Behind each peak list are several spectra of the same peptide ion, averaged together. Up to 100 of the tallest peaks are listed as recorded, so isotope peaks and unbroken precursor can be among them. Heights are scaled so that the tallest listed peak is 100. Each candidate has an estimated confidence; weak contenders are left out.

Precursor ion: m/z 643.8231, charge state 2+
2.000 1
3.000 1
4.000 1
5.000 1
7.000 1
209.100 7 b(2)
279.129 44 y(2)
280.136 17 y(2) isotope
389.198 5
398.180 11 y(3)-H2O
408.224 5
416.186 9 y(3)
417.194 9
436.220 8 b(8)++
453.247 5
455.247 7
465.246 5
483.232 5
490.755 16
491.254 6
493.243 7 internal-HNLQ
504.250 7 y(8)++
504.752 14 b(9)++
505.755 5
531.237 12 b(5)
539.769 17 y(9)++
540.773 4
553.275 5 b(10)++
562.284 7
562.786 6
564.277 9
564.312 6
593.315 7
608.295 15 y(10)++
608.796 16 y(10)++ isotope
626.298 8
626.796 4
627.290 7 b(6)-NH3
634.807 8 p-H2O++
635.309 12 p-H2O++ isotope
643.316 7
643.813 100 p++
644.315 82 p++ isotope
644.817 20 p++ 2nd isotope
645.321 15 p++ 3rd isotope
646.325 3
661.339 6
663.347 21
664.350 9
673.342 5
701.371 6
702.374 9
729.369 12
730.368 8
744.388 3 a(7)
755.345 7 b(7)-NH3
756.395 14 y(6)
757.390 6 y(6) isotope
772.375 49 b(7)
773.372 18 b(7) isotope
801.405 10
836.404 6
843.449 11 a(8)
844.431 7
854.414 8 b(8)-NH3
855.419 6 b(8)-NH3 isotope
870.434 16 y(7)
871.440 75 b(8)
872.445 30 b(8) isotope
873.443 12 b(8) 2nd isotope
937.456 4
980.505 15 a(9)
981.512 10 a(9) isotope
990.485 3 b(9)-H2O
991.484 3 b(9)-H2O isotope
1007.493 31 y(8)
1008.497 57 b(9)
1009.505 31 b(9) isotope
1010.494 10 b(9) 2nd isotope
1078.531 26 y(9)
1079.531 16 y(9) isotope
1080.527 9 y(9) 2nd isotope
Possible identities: {"AHAHNLQVHPY": 0.99}
Mods: none
Chemical formula: C58H83N19O15
Matched intensity: 79%
Residues the ladder does not order: L6-Q7

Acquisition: Species of origin: Zea mays. The technique used to fragment the peptides was CID.